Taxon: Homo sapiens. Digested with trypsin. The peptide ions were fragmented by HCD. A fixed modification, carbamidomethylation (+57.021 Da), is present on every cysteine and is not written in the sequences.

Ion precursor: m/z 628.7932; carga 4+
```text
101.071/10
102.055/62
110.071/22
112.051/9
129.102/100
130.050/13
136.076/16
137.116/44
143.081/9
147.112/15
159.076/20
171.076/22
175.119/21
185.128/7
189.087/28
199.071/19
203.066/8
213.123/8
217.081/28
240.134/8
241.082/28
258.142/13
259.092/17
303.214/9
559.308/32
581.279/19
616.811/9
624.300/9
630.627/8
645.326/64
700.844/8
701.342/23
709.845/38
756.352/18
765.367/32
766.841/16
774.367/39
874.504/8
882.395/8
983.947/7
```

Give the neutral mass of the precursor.
2511.144 Da. Working: subtract the proton mass 1.00728 from the m/z, then multiply by 4.

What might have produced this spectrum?
1. TGVTSTSDSEEEGDDQEGEKKRK (prob. 0.99)

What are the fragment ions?
Q immonium = 101.071, E immonium = 102.055, y1-H2O = 129.102, y1 = 147.112, b2 = 159.076, b3-H2O = 240.134, b3 = 258.142, y2 = 303.214, y9 2+ = 559.308, y10 2+ = 616.811, y11 2+ = 645.326, y12-H2O 2+ = 700.844, y12-NH3 2+ = 701.342, y12 2+ = 709.845, y13-H2O 2+ = 765.367, y13 2+ = 774.367, y7 = 874.504, y15 2+ = 882.395

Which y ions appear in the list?
y1, y2, y7, y9, y10, y11, y12, y13 and y15.

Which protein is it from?
PC4 and SFRS1-interacting protein (PSIP1, O75475), residues 267 to 289.

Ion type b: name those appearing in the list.
b2 and b3.